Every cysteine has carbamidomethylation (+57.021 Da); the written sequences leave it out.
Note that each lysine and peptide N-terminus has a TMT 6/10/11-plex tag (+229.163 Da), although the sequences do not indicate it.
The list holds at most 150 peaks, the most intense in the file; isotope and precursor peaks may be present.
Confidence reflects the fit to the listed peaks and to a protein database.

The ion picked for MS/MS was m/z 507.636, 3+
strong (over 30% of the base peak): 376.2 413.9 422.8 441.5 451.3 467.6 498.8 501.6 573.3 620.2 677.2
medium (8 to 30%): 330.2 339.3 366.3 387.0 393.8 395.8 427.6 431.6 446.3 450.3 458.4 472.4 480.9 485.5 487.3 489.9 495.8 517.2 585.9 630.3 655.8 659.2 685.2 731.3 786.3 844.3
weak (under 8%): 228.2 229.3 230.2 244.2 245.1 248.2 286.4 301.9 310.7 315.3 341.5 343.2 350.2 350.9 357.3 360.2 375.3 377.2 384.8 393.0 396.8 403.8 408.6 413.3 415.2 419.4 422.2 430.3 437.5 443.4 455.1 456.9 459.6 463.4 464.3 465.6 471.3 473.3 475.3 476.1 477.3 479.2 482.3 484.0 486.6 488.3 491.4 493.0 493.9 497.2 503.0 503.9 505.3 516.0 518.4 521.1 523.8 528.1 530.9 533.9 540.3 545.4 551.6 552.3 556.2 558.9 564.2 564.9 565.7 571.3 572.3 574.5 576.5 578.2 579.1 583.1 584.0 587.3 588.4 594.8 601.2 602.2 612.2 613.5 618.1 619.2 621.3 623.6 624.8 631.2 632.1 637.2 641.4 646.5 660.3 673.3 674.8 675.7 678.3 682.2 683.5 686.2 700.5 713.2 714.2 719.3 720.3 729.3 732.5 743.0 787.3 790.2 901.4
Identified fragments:
451.3  b(7)++
413.9  b(6)-H2O++
573.3  b(9)++
422.8  b(6)++
376.2  y(1)
677.2  y(4)
501.6  precursor-H2O+++
620.2  y(3)
495.8  y(7)++
731.3  b(5)
395.8  y(5)++
630.3  b(4)
659.2  y(4)-H2O
339.3  y(4)++
844.3  b(6)
446.3  y(6)++
366.3  b(5)++
377.2  y(1) 13C
505.3  y(2)
901.4  b(7)
678.3  y(4) 13C
430.3  b(2)
732.5  b(5) 13C
621.3  y(3) 13C
631.2  b(4) 13C
Peptide call: TVTVTLGDEK (99%)
Mods: only the fixed ones; Molecular formula: C61[13C]8H119N13[15N]2O22; Intensity explained: 47%; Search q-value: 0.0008; Protein's organism: Mus musculus

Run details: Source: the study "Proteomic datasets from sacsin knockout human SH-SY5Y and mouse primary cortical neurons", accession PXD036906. In terms of species, the sample is from Mus musculus. Digestion enzyme: trypsin. Peptides were fragmented with CID. MS2 resolution: low (0.5 m/z tolerance).